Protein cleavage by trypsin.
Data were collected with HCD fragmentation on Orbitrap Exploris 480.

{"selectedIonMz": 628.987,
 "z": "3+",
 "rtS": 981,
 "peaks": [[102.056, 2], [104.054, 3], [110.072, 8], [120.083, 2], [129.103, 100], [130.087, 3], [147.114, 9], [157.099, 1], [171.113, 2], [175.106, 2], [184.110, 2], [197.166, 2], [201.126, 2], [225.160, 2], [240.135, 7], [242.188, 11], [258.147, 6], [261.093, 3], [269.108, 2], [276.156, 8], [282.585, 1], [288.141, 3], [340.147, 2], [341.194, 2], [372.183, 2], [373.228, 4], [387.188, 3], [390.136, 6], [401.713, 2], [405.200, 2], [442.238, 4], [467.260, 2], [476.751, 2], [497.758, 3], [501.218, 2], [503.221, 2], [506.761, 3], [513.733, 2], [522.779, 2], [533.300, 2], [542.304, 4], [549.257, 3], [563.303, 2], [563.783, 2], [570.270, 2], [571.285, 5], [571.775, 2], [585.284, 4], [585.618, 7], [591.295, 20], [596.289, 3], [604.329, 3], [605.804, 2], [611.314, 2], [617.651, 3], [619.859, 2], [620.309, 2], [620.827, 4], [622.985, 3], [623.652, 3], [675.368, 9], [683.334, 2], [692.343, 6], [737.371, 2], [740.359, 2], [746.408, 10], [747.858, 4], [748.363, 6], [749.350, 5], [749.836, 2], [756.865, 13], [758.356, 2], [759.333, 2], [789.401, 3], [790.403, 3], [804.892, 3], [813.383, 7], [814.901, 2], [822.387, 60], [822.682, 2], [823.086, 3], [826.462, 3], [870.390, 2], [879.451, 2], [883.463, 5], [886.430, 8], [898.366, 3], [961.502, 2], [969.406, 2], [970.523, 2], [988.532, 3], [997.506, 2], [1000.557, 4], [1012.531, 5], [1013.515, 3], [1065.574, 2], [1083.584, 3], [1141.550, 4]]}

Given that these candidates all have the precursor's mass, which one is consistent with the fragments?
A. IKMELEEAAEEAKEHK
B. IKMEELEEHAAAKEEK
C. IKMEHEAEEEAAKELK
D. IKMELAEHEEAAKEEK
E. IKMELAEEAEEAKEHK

Answer: B, IKMEELEEHAAAKEEK.

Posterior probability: 0.99
Ion assignments: {"y1-H2O": 129.10, "y14²⁺": 822.39, "y15³⁺": 591.30, "y13²⁺": 756.87, "b2": 242.19, "y7": 746.41, "y1": 147.11, "y6": 675.37, "immonium H": 110.07, "y15²⁺": 886.43, "y2": 276.16, "y14-H2O²⁺": 813.38, "int MEE": 390.14, "y2-H2O": 258.15, "y12²⁺": 692.34, "y13-NH3²⁺": 748.36, "y10²⁺": 571.29, "y8": 883.46, "y10": 1141.55, "b3": 373.23, "y13-H2O²⁺": 747.86, "y8²⁺": 442.24, "prec-H2O³⁺": 622.99, "y9²⁺": 506.76, "y1-NH3": 130.09, "int ME": 261.09, "y9-H2O²⁺": 497.76, "y5": 604.33, "y3-H2O": 387.19, "immonium M": 104.05, "int MEEL": 503.22, "y12-H2O²⁺": 683.33, "y3": 405.20, "y4": 533.30, "int EELE": 501.22, "b9²⁺": 570.27, "b10²⁺": 605.80, "b2-NH3": 225.16, "immonium E": 102.06}